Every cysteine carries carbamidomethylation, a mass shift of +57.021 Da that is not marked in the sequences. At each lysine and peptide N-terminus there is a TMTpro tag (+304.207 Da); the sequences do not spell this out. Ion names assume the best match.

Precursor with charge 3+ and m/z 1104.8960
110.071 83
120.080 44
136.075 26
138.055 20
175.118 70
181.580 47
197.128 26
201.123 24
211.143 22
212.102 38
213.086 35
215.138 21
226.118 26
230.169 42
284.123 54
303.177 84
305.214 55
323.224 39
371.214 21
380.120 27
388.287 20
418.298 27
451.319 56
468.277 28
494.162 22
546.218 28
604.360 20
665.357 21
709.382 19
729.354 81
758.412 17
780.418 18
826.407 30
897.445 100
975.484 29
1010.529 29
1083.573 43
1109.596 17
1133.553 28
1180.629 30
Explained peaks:
175.118: y1
303.177: y2
975.484: y9
1133.553: y11
468.277: b1
729.354: b3
826.407: b4
897.445: b5
1010.529: b6
1109.596: b7
1180.629: b8
665.357: b3-CH4SO
197.128: int(LT-H2O)
201.123: int(LS)
212.102: int(NP)
213.086: int(PD)
215.138: int(LT)
284.123: int(APD)
546.218: int(PDAFD)
120.080: imm(F)
136.075: imm(Y)
305.214: tag ion
Assignment: YM(+15.99)NPAIVAPDAFDIIDLSAGGQLTTDQR [highly likely]
Modified residues: oxidation on M2; Intensity explained: 61%; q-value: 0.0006; From protein: Ras GTPase-activating-like protein IQGAP1 (Iqgap1, Q9JKF1); Taxon: Mus musculus

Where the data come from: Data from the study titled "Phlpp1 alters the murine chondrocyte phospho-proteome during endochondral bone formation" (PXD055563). Taxon: Mus musculus. Experimental condition: material: chondrocytes; extract: total protein (unenriched); fraction: 03. Proteins were subjected to digestion with trypsin. MS/MS acquired on Orbitrap Fusion Lumos.